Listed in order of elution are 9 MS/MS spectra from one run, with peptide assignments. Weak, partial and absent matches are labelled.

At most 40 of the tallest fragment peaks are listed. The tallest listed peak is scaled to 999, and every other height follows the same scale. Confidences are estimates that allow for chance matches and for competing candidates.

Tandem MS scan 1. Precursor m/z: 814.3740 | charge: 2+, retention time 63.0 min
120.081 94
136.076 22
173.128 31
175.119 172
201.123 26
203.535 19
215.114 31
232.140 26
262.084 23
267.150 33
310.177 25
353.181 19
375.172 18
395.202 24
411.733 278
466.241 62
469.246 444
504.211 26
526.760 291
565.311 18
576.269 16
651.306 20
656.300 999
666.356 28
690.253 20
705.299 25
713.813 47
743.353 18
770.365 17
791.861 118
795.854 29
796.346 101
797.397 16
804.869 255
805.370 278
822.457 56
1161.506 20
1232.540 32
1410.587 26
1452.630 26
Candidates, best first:
  VTDGSDDDRTVAYGR isolated at M+1	99%
Cleavages seen: 11 of 14
Precursor neutral mass: 1626.733 Da (M+1 peak)
Labelled peaks: 136.076 (imm(Y)), 173.128 (a2), 175.119 (y1), 201.123 (b2), 215.114 (y2-NH3), 232.140 (y2), 395.202 (y3), 411.733 (y7^2), 466.241 (y4), 469.246 (y8^2), 526.760 (y9^2), 565.311 (y5), 656.300 (y12^2), 666.356 (y6), 690.253 (b7), 705.299 (y13-NH3^2), 713.813 (y13^2), 804.869 (precursor-H2O^2), 805.370 (precursor-H2O^2 13C), 822.457 (y7), 1161.506 (b11), 1232.540 (b12), 1452.630 (b14)

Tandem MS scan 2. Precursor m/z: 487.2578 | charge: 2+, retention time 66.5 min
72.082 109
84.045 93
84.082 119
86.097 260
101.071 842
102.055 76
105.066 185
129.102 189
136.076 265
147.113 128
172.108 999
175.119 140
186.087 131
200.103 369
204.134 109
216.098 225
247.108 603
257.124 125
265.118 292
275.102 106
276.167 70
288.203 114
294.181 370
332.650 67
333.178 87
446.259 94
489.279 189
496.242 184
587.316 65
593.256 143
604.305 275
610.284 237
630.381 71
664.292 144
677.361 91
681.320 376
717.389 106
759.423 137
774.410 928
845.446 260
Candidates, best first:
  (+57.02)-AAGDEAKVR	70%
Precursor neutral mass: 972.501 Da
Labelled peaks: 72.082 (imm(V)), 84.045 (imm(E-H2O)), 84.082 (imm(K-NH3)), 101.071 (a1), 102.055 (imm(E)), 172.108 (a2), 175.119 (y1), 200.103 (b2), 257.124 (b3), 717.389 (y6), 774.410 (y7), 845.446 (y8)

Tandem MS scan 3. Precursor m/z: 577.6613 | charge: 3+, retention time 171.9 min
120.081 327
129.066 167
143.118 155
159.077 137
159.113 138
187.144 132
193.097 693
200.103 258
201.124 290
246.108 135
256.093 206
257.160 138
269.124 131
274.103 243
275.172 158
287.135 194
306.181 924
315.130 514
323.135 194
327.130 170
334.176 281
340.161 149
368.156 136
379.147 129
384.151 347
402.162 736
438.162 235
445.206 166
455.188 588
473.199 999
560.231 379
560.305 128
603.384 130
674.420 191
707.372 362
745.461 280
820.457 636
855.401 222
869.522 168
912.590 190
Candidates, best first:
  SGTQVTAEVIAAASK(+57.02)LK	30%
  SGTQVTAEVIAAASKLK(+57.02)	10%
Precursor neutral mass: 1729.962 Da
Labelled peaks under the best match: 246.108 (b3), 603.384 (y5), 674.420 (y6), 745.461 (y7)

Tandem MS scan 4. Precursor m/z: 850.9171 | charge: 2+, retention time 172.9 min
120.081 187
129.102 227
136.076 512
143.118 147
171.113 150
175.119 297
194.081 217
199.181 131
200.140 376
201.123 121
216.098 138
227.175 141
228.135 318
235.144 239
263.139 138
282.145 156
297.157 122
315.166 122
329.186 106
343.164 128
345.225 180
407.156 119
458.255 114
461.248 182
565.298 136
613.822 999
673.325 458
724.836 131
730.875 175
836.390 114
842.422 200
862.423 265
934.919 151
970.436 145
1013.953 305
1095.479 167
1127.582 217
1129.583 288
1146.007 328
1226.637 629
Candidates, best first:
  (+57.02)-GLSC(+57.02)PPGLGPFTMGPR	35%
Precursor neutral mass: 1699.820 Da
Labelled peaks: 120.081 (imm(F)), 143.118 (internal-GL-CO), 171.113 (internal-GL), 175.119 (y1), 200.140 (a2), 201.123 (internal-LS), 228.135 (b2), 297.157 (b3-H2O), 315.166 (b3), 565.298 (y11^2), 613.822 (y12^2), 862.423 (y8), 1129.583 (y11), 1226.637 (y12)

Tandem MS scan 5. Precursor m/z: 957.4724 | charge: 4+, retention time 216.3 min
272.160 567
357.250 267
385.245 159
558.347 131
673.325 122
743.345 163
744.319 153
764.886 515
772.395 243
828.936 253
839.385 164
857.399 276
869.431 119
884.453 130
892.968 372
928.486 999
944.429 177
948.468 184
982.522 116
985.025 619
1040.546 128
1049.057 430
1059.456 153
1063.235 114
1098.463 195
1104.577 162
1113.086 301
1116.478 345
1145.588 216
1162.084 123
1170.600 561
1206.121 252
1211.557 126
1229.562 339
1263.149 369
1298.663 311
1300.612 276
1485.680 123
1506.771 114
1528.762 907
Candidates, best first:
  EEAEREISN(+0.98)GIANADQQLAQLEQEGQTVVDQVRR isolated at M+2	90%
Cleavages seen: 17 of 33
Precursor neutral mass: 3825.860 Da (M+2 peak)
Labelled peaks: 558.347 (y4), 743.345 (b14^2), 744.319 (b6), 772.395 (y13^2), 828.936 (y14^2), 839.385 (b7-H2O), 857.399 (b7), 884.453 (y15-NH3^2), 892.968 (y15^2), 928.486 (y16^2), 944.429 (b8), 985.025 (y17^2), 1040.546 (y18-NH3^2), 1049.057 (y18^2), 1059.456 (b9), 1098.463 (b10-H2O), 1104.577 (y19-NH3^2), 1113.086 (y19^2), 1116.478 (b10), 1162.084 (y20-NH3^2), 1170.600 (y20^2), 1206.121 (y21^2), 1211.557 (b11-H2O), 1229.562 (b11), 1263.149 (y22^2), 1298.663 (y23^2), 1300.612 (b12), 1485.680 (b14)

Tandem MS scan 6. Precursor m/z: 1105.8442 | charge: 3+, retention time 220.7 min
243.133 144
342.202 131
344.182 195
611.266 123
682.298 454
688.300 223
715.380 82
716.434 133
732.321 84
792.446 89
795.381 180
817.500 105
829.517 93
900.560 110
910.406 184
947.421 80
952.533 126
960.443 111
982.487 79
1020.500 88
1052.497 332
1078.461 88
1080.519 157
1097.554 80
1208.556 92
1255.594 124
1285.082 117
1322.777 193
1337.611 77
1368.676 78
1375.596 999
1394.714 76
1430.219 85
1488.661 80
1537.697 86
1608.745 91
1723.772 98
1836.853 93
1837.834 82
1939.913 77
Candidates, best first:
  AYIYKN(+0.98)DLGTDIEEAEIPAEMADEAAEWR isolated at M+1	90%
Cleavages seen: 5 of 28
Precursor neutral mass: 3314.511 Da (M+1 peak)
Labelled peaks: 688.300 (y12^2), 947.421 (y8), 982.487 (b8), 1078.461 (y9), 1368.676 (b12), 1375.596 (y12), 1608.745 (b14-H2O), 1939.913 (b17)

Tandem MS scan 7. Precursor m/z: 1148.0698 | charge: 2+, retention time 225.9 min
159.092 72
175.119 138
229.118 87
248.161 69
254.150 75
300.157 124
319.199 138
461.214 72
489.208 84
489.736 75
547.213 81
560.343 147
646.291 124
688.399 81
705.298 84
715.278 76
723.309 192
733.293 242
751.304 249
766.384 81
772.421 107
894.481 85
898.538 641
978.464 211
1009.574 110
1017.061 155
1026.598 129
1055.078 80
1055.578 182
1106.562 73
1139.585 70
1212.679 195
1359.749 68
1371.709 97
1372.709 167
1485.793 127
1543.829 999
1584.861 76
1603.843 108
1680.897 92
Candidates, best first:
  FDSGTGWPSFWQPLQGAIATK isolated at M+1	90%
Cleavages seen: 9 of 20
Precursor neutral mass: 2294.125 Da (M+1 peak)
Labelled peaks: 159.092 (imm(W)), 248.161 (y2), 319.199 (y3), 547.213 (b6-H2O), 560.343 (y6), 688.399 (y7), 723.309 (a7), 733.293 (b7-H2O), 751.304 (b7), 772.421 (y14^2), 898.538 (y9), 1009.574 (y10-NH3), 1026.598 (y10), 1212.679 (y11), 1359.749 (y12), 1543.829 (y14)

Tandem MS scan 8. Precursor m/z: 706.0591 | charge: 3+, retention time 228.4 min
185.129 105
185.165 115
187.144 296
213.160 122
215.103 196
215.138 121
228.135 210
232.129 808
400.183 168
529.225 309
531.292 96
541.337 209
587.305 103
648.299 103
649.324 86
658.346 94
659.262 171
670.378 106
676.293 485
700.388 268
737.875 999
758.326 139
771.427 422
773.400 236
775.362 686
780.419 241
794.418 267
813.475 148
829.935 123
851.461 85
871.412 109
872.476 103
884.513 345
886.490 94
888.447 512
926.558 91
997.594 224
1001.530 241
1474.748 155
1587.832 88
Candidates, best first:
  (+57.02)-LGGDEFVLLTEKDILAIVN	60%
  LGGD(+57.02)EFVLLTEKDILAIVN	5%
Precursor neutral mass: 2115.155 Da
Labelled peaks under the best match: 185.129 (internal-LA), 185.165 (internal-VL-CO), 187.144 (internal-LT-CO), 213.160 (internal-VL), 215.103 (y2-NH3), 215.138 (internal-LT), 228.135 (b2), 232.129 (y2), 400.183 (b4), 529.225 (b5), 648.299 (a6), 676.293 (b6), 700.388 (precursor-NH3^3), 737.875 (b13^2), 775.362 (b7), 794.418 (b14^2), 888.447 (b8), 1001.530 (b9), 1474.748 (b13), 1587.832 (b14)

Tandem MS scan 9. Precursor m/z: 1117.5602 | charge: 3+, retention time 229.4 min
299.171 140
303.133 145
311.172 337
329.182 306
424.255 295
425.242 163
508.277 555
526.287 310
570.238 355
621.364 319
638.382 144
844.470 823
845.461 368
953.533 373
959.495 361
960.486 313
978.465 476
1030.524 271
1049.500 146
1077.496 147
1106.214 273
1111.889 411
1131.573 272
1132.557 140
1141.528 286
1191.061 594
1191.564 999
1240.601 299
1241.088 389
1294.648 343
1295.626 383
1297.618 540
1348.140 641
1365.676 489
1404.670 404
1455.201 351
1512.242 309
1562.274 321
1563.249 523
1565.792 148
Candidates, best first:
  QVTLTLTNVVEDEDEVTVAYTAN(+0.98)GANALKDR	90%
Cleavages seen: 16 of 30
Precursor neutral mass: 3349.659 Da
Labelled peaks: 299.171 (internal-NAL), 311.172 (b3-H2O), 329.182 (b3), 424.255 (b4-H2O), 425.242 (b4-NH3), 526.287 (b5-NH3), 638.382 (b6-H2O), 844.470 (y8), 953.533 (b9-NH3), 959.495 (y9), 1030.524 (y10), 1111.889 (precursor-NH3^3), 1131.573 (y11), 1141.528 (y21^2), 1191.061 (y22^2), 1191.564 (y22^2 13C), 1240.601 (y23^2), 1294.648 (y12), 1297.618 (y24^2), 1348.140 (y25^2), 1365.676 (y13), 1404.670 (y26^2), 1455.201 (y27^2), 1562.274 (y29^2), 1565.792 (y15)

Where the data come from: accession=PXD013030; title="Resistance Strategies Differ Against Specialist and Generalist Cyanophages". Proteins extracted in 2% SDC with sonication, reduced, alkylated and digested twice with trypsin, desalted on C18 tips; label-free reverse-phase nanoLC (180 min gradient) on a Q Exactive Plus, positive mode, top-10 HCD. Conditions of this sample: organism: Synechococcus; treatment: cyanophage infection. Protein digestion was performed with trypsin. Fragment ions were generated by HCD.